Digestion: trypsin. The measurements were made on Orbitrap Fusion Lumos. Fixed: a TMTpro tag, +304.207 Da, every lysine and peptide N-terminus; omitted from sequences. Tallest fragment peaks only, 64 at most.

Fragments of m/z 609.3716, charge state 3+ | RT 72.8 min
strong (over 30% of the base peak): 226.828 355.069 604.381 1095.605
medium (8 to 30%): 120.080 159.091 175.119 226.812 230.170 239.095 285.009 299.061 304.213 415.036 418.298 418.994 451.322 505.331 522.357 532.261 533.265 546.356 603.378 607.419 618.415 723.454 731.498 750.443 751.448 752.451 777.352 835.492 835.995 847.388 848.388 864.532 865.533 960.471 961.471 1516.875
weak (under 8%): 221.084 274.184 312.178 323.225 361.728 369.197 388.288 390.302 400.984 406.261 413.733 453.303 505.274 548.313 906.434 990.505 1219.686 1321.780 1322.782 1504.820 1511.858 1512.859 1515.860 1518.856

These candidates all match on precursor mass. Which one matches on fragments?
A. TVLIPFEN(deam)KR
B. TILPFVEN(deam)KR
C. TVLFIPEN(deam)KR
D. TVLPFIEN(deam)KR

TVLIPFEN(deam)KR (A).

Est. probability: 0.99
Peaks accounted for: 175.119 -> y_1+; 607.419 -> y_2+; 304.213 -> y_2++; 361.728 -> y_3++; 1095.605 -> y_6+; 548.313 -> y_6++; 1321.780 -> y_8+; 406.261 -> b_1+; 505.331 -> b_2+; 618.415 -> b_3+; 731.498 -> b_4+; 1219.686 -> b_8+; 120.080 -> Imm-F; 1322.782 -> y_8+ M+1